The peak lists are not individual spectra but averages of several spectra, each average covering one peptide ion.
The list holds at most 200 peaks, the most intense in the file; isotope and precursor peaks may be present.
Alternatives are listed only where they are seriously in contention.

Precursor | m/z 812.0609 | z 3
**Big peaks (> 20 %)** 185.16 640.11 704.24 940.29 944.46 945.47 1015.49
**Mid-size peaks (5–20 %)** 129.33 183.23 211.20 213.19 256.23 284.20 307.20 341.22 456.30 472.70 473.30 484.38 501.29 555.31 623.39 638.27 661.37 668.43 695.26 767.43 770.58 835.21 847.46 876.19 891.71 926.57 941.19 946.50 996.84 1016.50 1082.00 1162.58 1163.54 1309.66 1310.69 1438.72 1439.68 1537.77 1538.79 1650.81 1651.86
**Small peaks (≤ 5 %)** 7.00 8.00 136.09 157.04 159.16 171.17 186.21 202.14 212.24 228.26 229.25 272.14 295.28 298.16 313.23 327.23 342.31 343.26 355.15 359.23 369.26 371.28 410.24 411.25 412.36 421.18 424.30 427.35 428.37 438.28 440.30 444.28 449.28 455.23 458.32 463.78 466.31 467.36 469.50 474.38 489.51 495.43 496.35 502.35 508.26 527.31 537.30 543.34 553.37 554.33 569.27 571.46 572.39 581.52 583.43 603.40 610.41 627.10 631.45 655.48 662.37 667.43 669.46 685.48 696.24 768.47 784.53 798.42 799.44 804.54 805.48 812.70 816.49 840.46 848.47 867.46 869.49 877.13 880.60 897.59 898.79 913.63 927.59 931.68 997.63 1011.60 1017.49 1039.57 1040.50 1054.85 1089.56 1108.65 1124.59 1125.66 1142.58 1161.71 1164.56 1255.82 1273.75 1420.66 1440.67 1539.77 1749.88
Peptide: VLNSN[+0.9840]GVVLVEFFAPWC[+57.0215]GHC[+57.0215]K - probable, 95%
Modifications: deamidation on N5, carbamidomethylation on C17 and carbamidomethylation on C20 | Molecular formula: C111H164N28O30S2 | Explained intensity: 38% | Bonds covered: 15 of 20
Marked peaks: [(159.16, "immonium W"), (185.16, "a2"), (213.19, "b2"), (307.20, "y2"), (327.23, "b3"), (444.28, "y3"), (472.70, "y7 2+"), (501.29, "y4"), (502.35, "y4 13C"), (655.48, "y10 2+"), (661.37, "y5"), (662.37, "y5 13C"), (667.43, "b7-H2O"), (685.48, "b7"), (767.43, "b8-NH3"), (768.47, "b8-NH3 13C"), (784.53, "b8"), (847.46, "y6"), (848.47, "y6 13C"), (880.60, "b9-NH3"), (897.59, "b9"), (944.46, "y7"), (945.47, "y7 13C"), (1015.49, "y8"), (1016.50, "y8 13C"), (1125.66, "b11"), (1162.58, "y9"), (1163.54, "y9 13C"), (1309.66, "y10"), (1310.69, "y10 13C"), (1438.72, "y11"), (1439.68, "y11 13C"), (1537.77, "y12"), (1538.79, "y12 13C"), (1650.81, "y13"), (1651.86, "y13 13C"), (1749.88, "y14")]

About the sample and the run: Organism(s): Zea mays. Tandem mass spectra were obtained by HCD. Fragment tolerance: 0.5 m/z.